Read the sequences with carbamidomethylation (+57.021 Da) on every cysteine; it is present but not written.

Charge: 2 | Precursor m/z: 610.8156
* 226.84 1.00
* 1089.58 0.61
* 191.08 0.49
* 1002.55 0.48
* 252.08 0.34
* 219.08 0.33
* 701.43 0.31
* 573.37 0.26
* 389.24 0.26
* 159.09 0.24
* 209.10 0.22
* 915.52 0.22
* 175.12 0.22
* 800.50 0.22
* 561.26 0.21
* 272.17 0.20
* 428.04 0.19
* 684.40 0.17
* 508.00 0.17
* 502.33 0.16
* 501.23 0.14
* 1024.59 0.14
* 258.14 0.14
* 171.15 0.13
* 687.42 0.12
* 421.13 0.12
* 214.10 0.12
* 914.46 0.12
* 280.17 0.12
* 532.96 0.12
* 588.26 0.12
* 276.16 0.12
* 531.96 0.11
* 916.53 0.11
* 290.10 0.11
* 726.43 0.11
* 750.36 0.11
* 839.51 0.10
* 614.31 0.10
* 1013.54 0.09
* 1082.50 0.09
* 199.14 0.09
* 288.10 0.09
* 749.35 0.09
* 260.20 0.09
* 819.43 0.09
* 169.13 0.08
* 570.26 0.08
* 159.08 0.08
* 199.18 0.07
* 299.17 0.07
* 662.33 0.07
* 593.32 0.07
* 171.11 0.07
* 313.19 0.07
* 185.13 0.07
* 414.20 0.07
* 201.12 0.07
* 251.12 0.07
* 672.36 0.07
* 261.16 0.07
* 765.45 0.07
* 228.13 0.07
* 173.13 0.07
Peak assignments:
276.16  y2+
389.24  y3+
502.33  y4+
573.37  y5+
800.50  y7+
915.52  y8+
1002.55  y9+
1089.58  y10+
219.08  b2+
421.13  b4+
258.14  y2-H2O+
684.40  y6-NH3+
288.10  b3-H2O+
191.08  a2+
290.10  internal SSD
299.17  internal VQA
313.19  internal QAI
414.20  internal DVQA
Suggested sequence: MSSDVQAILEK (confident)
Mods: none
Calculated mass: 1219.6118 Da
Cleavages seen: 8 of 10
Observed mass: 1219.617 Da
Order taken from the database: V5-Q6, E10-K11

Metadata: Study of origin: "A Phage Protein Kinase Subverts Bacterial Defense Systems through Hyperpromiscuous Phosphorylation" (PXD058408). The sample comes from Escherichia coli. Experimental condition: material: cells. The sample was digested using trypsin. Which fragmentation method? HCD.